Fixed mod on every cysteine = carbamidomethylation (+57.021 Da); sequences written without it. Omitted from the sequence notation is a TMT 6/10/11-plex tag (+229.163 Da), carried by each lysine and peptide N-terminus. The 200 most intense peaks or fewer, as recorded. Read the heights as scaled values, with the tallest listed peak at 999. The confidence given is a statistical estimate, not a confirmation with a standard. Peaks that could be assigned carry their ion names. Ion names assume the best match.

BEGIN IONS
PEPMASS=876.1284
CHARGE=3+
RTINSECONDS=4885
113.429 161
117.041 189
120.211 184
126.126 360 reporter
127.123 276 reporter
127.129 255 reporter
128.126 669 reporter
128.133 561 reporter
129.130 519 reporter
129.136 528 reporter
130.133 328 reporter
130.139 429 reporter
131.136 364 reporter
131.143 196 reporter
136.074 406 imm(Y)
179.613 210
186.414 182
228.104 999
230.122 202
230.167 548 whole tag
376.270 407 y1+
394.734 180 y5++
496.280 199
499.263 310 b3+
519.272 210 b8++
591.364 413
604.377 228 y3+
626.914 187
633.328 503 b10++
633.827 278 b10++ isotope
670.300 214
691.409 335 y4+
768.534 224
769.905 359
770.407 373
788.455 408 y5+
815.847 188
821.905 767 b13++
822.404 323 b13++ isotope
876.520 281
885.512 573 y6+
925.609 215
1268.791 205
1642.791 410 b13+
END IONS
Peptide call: GPN[+0.9840]GRDPLLDVYDVPPSVEK
Confidence: 0.85
Also possible: anything else (0.15)
Modifications: deamidation on N3
Formula: C112[13C]8H190N26[15N]2O37
Monoisotopic mass: 2625.4056 Da
Precursor error: -16.1 ppm
Bonds covered: 9 of 19
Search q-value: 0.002
Precursor neutral mass: 2625.363 Da

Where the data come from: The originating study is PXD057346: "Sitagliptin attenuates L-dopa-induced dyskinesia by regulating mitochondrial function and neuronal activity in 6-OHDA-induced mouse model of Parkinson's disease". Sample organism: Mus musculus. Experimental condition: run type: fraction series; material: striatum; mixed conditions: vehicle + L-dopa and sitagliptin + L-dopa; fraction: fraction 09. The peptides result from digestion with trypsin. Mass spectrometer: Orbitrap Exploris 240. Fragmentation method: HCD.